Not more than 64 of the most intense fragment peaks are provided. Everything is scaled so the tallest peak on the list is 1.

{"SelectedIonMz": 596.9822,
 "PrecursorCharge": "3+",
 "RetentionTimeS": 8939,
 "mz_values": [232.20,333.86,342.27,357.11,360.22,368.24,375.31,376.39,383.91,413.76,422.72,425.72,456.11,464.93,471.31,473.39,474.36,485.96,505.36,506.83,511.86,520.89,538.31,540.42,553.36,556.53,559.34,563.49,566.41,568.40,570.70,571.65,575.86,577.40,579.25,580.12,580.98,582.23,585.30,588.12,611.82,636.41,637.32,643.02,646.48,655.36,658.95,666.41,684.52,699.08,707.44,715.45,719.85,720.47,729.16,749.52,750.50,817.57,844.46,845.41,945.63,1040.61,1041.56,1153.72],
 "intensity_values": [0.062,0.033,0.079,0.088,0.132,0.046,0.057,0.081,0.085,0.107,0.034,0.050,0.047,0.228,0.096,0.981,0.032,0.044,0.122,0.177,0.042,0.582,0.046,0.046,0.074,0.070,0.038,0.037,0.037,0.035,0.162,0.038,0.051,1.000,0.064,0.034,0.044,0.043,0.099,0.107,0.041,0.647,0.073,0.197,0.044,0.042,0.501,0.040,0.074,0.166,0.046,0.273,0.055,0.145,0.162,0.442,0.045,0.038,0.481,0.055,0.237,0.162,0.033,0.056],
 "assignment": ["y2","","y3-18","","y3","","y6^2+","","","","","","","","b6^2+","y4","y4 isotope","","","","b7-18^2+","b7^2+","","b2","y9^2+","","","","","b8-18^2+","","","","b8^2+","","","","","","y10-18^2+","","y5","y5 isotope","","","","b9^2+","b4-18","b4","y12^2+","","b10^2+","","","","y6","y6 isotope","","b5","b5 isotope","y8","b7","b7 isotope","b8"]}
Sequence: (+229.16)-YFGSC(+57.02)PVIYIQGR
Estimated confidence: 99%
Chemical formula: C80[13C]4H126N19[15N]O21S
Monoisotopic mass: 1787.9232 Da
Precursor mass error: +0.9 ppm
Cleavages seen: 10 of 12
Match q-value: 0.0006
Protein: 3'-5' RNA helicase YTHDC2 (YTHDC2, Q9H6S0)
Taxon: Homo sapiens
Order not shown by the fragments: G3-S4, G12-R13

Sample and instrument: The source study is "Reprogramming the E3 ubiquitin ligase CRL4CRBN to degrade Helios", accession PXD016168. Organism of origin: Homo sapiens. Experimental condition: run type: fraction series; strain: Jurkat; material: cells; health: T-cell acute lymphoblastic leukemia cell line; time: 4 hours; tmt channels: vehicle (DMSO) x3, ALV1 1 µM, ALV2 1 µM; fraction: 19. Enzyme: trypsin. Acquired on Orbitrap Fusion Lumos with CID. The fragment scans are low resolution (about ±0.5 m/z).